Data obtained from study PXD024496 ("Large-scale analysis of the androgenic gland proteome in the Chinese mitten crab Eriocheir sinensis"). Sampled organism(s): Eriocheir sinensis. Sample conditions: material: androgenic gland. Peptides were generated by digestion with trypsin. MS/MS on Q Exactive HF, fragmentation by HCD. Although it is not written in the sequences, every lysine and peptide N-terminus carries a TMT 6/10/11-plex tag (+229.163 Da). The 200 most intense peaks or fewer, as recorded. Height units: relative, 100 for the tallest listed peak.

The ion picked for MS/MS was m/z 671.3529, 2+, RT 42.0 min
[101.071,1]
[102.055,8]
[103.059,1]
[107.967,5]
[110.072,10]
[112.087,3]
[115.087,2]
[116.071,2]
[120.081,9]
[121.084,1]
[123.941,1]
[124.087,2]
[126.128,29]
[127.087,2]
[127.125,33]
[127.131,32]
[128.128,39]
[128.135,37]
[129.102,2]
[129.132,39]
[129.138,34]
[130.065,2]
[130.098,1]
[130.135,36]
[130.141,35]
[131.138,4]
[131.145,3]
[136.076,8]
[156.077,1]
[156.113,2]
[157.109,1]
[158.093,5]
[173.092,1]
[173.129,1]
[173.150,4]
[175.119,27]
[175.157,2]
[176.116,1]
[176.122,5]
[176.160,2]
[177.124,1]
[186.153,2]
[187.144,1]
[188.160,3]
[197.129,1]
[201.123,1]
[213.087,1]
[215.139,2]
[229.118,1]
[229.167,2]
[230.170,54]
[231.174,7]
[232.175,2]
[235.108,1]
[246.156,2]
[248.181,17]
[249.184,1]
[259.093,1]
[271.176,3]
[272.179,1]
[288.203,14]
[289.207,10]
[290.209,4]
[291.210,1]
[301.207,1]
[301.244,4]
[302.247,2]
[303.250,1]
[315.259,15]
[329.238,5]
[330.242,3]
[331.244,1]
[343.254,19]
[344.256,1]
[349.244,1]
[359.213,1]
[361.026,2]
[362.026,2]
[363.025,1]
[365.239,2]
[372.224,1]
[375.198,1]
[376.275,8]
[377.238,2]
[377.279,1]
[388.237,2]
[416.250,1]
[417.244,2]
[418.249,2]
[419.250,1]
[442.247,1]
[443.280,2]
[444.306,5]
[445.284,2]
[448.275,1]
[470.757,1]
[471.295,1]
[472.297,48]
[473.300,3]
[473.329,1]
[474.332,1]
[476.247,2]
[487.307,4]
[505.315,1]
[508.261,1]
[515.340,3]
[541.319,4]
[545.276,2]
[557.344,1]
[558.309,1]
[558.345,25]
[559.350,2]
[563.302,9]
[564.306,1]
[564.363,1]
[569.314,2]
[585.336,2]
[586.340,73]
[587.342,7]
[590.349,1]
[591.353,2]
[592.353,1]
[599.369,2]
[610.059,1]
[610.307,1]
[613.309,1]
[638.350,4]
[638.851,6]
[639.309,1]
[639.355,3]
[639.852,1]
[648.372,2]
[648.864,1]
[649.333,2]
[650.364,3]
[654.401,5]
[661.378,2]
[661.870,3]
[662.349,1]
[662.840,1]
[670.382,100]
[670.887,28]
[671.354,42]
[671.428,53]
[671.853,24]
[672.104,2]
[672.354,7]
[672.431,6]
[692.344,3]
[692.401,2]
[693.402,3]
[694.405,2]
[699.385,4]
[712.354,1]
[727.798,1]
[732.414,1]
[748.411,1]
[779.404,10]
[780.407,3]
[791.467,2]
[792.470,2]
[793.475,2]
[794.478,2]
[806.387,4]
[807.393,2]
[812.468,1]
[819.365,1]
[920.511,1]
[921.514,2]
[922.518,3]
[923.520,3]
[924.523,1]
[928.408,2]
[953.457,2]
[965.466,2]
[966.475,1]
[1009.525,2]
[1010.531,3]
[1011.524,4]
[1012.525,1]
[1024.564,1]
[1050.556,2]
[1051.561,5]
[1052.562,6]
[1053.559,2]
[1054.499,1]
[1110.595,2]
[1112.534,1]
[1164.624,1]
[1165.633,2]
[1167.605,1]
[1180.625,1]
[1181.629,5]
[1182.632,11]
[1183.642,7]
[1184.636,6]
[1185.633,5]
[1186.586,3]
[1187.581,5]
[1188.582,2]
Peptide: FADENFTLR, probability 0.99
Error: -1.1 ppm
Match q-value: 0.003
Observed mass: 1340.691 Da
Stretches of unproven order: none
Fragment assignments: 175.119 is y1, 288.203 is y2, 650.364 is y5, 779.404 is y6, 965.466 is y8, 377.238 is b1, 448.275 is b2, 563.302 is b3, 692.344 is b4, 806.387 is b5, 953.457 is b6, 1054.499 is b7, 157.109 is y1-H2O, 158.093 is y1-NH3, 271.176 is y2-NH3, 372.224 is y3-NH3, 349.244 is a1, 662.349 is precursor-H2O++, 662.840 is precursor-NH3++, 671.354 is precursor++, 102.055 is imm(E), 112.087 is imm(R-NH3), 120.081 is imm(F), 230.170 is intact tag, 126.128 is reporter ion, 127.125 is reporter ion, 127.131 is reporter ion, 128.128 is reporter ion, 128.135 is reporter ion, 129.132 is reporter ion, 129.138 is reporter ion, 130.135 is reporter ion, 130.141 is reporter ion, 131.138 is reporter ion, 131.145 is reporter ion, 103.059 is imm(E) 13C, 121.084 is imm(F) 13C, 176.122 is y1 13C, 177.124 is y1 13C2, 231.174 is intact tag 13C, 232.175 is intact tag 13C2, 564.306 is b3 13C, 671.853 is precursor++ 13C, 672.354 is precursor++ 13C2, 780.407 is y6 13C, 807.393 is b5 13C, 966.475 is y8 13C